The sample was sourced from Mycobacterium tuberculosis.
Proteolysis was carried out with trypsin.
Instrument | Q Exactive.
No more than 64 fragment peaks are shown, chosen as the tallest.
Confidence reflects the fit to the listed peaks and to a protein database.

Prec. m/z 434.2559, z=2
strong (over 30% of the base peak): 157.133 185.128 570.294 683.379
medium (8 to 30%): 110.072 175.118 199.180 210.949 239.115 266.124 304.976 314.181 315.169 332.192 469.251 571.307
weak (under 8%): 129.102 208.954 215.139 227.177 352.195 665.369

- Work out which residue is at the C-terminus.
  Lysine, i.e. K.

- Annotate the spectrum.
  imm. H (110.072), y1-H2O (129.102), a2 (157.133), b2 (185.128), int(LL-CO) (199.180), int(LT) (215.139), int(LL) (227.177), int(TH) (239.115), int(HQ) (266.124), y3-H2O (314.181), y3-NH3 (315.169), y3 (332.192), b7-H2O++ (352.195), y4 (469.251), y5 (570.294), y6-H2O (665.369), y6 (683.379)

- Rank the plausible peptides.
  * ALLTHQGK - 0.99

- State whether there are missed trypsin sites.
  Zero missed sites.

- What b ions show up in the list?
  b2.

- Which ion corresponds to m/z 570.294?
  m/z 570.294 is labelled y5, which refers to the last 5 residues (THQGK), charge 1+.